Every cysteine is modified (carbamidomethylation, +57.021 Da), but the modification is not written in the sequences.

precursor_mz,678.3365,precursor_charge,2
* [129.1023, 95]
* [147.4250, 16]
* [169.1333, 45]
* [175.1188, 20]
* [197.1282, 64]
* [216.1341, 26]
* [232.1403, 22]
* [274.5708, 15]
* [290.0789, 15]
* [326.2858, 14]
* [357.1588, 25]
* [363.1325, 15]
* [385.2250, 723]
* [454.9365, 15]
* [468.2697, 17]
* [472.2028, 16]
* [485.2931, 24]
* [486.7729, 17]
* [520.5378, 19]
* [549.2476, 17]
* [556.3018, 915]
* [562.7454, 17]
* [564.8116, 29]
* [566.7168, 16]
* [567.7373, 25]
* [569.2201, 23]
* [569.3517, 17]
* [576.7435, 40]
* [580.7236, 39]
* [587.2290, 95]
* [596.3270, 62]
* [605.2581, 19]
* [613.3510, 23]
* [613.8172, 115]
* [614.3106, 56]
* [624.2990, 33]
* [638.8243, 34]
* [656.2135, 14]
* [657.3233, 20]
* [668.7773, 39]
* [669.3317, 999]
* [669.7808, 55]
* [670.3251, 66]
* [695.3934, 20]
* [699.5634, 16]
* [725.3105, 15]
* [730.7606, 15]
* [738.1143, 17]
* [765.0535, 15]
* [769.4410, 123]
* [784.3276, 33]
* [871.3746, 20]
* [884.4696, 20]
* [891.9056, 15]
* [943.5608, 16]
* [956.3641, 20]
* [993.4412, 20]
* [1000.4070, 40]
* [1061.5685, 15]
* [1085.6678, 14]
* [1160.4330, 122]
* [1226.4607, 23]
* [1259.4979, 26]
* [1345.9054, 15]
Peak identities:
m/z 175.1188: y1 +R
m/z 232.1403: y2 +G
m/z 485.2931: y4 +PR
m/z 613.3510: y6 +GA
m/z 769.4410: y8 +GV
m/z 385.2250: y8^2
m/z 884.4696: y9 +D
m/z 556.3018: y12^2 +GGL
m/z 613.8172: y13^2 +D
m/z 472.2028: b5
m/z 587.2290: b6 +D
m/z 871.3746: b10
m/z 468.2697: y4-17
m/z 596.3270: y6-17
m/z 695.3934: y7-17
m/z 569.2201: b6-18
m/z 725.3105: b8-18
m/z 669.3317: p-18^2
Shortlist:
- EDGGLDGVGAPRGR | 99%
Molecular formula: C54H90N20O21
Theoretical neutral mass: 1354.6589 Da
Matched intensity: 71%
Measured neutral mass: 1354.658 Da

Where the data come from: Sample conditions: run type: standard. The fragmentation method was HCD. The sample consists of synthetic peptides.